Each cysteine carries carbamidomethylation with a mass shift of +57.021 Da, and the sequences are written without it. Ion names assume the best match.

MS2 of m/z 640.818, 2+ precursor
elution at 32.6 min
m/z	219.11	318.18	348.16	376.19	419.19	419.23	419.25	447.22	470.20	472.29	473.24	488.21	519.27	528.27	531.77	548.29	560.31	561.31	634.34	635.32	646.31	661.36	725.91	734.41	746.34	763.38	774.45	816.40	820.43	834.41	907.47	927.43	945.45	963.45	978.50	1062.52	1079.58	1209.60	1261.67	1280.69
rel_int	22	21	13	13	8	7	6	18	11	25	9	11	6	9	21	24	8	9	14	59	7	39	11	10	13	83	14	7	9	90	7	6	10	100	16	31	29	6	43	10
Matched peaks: 419.25 -> y_3 +LMR, 548.29 -> y_4 +E, 635.32 -> y_5 +S, 763.38 -> y_6 +Q, 834.41 -> y_7 +A, 963.45 -> y_8 +E, 1062.52 -> y_9 +V, 531.77 -> y_9(2+), 1209.60 -> y_10 +F, 219.11 -> b_2 +AF, 318.18 -> b_3 +V, 447.22 -> b_4 +E, 646.31 -> b_6 +AQ, 746.34 -> y_6-NH3, 816.40 -> y_7-H2O, 945.45 -> y_8-H2O, 419.23 -> a_4
Best match: AFVEAQSELMR, 0.99
Mods: none
Calculated mass: 1279.6231 Da
Cleavages seen: 8 of 10
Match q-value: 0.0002
Neutral mass: 1279.621 Da
Peptide ends: one end was not made by the enzyme

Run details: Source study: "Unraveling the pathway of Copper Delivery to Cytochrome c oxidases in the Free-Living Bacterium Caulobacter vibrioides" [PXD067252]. The sample was taken from Caulobacter vibrioides NA1000. Experimental condition: strain: NA1000; material: whole cells. The proteins had been digested by trypsin. Acquisition was done on timsTOF Pro.